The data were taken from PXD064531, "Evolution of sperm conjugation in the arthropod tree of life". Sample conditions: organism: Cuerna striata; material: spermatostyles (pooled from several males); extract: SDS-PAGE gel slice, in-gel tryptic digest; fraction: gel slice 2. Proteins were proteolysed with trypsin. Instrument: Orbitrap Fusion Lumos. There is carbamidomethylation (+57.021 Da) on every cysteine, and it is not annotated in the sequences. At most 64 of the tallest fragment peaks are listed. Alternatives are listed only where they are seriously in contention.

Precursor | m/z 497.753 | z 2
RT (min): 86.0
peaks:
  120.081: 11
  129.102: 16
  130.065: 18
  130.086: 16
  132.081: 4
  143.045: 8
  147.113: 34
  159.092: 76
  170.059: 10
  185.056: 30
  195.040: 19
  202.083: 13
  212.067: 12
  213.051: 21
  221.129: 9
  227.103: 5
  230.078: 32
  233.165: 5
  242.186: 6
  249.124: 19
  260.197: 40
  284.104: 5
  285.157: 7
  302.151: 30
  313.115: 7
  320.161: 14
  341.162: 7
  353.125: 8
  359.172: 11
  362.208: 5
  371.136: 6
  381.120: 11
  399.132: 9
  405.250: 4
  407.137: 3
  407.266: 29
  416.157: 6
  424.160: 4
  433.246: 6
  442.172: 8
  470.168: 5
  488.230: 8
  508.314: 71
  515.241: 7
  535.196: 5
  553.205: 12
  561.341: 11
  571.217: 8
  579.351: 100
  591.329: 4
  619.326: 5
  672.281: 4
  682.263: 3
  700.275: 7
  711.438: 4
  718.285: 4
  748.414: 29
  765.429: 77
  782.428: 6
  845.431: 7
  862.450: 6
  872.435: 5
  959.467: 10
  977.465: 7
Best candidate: DNWATFLK
ID confidence: near certain, 99%
Modified residues: none
Explained intensity: 71%
Source protein: Aminopeptidase (g.39303, A0A1B6FHQ9)
Location: 883-890
Observed mass: 993.491 Da
Annotation:
579.351 → y5
765.429 → y6
159.092 → imm(W)
508.314 → y4
260.197 → y2
147.113 → y1
230.078 → b2
302.151 → int. ATF-H2O
407.266 → y3
213.051 → b2-NH3
249.124 → int. TF
130.086 → y1-NH3
129.102 → y1-H2O
320.161 → int. ATF
202.083 → a2
212.067 → b2-H2O
561.341 → y5-H2O
120.081 → imm(F)
359.172 → int. WAT
399.132 → b3-NH3
221.129 → int. TF-CO
571.217 → b5-NH3
341.162 → int. WAT-H2O
242.186 → y2-H2O
433.246 → int. ATFL
416.157 → b3
862.450 → y7-NH3
362.208 → int. TFL
470.168 → b4-NH3
718.285 → b6-NH3